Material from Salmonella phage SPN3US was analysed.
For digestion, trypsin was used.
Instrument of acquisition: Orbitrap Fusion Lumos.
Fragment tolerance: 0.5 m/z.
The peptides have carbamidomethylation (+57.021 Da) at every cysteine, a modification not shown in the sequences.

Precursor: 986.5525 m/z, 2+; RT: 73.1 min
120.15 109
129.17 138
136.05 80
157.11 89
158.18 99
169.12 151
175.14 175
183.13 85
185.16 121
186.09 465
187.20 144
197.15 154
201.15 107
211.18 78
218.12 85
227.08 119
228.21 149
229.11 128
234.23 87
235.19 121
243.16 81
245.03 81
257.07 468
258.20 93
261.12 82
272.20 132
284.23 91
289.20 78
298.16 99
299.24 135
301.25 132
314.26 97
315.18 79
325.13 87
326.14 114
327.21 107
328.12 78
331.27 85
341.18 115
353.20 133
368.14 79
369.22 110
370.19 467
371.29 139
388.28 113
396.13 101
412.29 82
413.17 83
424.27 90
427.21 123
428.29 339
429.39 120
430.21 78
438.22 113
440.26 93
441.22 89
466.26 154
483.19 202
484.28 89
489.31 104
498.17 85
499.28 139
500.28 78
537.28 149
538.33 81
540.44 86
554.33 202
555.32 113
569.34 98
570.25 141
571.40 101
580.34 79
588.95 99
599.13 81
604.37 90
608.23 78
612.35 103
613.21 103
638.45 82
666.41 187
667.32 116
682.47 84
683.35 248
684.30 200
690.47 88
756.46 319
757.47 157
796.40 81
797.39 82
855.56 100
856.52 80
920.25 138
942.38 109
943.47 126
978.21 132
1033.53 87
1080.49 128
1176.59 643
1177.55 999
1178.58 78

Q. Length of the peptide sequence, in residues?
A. Number of residues: 19.

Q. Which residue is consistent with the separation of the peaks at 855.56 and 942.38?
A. The interval measures 86.82 and matches serine (S), residue mass 87.03.

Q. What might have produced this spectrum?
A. NAALLAEIPHSVPAVTVNR (confidence 0.99)

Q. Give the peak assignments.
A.
  157.11 y1-H2O
  169.12 b2-NH3
  175.14 y1
  186.09 b2
  257.07 b3
  289.20 y2
  353.20 b4-NH3
  370.19 b4
  371.29 b4+i
  388.28 y3
  466.26 b5-NH3
  483.19 b5
  484.28 b5+i
  489.31 y4
  537.28 b6-NH3
  540.44 y10^2
  554.33 b6
  588.95 y11^2
  666.41 b7-NH3
  683.35 b7
  756.46 y7
  757.47 y7+i
  796.40 b8
  855.56 y8
  942.38 y9
  1176.59 y11